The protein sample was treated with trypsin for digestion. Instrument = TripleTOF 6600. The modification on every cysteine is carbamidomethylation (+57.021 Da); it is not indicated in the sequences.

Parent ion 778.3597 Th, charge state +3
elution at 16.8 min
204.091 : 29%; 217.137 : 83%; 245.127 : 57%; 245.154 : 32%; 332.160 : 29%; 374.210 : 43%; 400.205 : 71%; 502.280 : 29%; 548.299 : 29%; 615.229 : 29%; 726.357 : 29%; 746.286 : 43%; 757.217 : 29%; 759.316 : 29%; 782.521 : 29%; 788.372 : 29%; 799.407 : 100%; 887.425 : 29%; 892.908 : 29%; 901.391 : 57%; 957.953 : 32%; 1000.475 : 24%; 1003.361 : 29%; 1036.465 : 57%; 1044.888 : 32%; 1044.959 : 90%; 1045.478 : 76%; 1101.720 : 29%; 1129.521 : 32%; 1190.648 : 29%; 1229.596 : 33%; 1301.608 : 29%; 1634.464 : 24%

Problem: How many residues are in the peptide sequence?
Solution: Number of residues: 21.

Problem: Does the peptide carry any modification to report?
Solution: No.

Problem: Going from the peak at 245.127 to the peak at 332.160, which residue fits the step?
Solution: Observed difference: 87.033. Matching residue: serine (S). Residue mass: 87.032.

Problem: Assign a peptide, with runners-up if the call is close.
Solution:
- MLSSIEQKDGDENSPEAQAQR: confident, 99%

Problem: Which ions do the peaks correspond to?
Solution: 799.407 [y7] | 1044.959 [y19 2+] | 217.137 [a2] | 1045.478 [y19 2+ isotope] | 400.205 [y7 2+] | 901.391 [y16 2+] | 245.127 [b2] | 1036.465 [y19-NH3 2+] | 374.210 [y3] | 957.953 [y17 2+] | 1129.521 [y10] | 759.316 [b14-NH3 2+] | 332.160 [b3] | 502.280 [y4] | 892.908 [y16-NH3 2+] | 1301.608 [y12] | 1000.475 [y9]

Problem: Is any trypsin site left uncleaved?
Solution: The sequence shows 1: after K8.

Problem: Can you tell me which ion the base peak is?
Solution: m/z 799.407 corresponds to y7, i.e. the last 7 residues (PEAQAQR), charge 1+.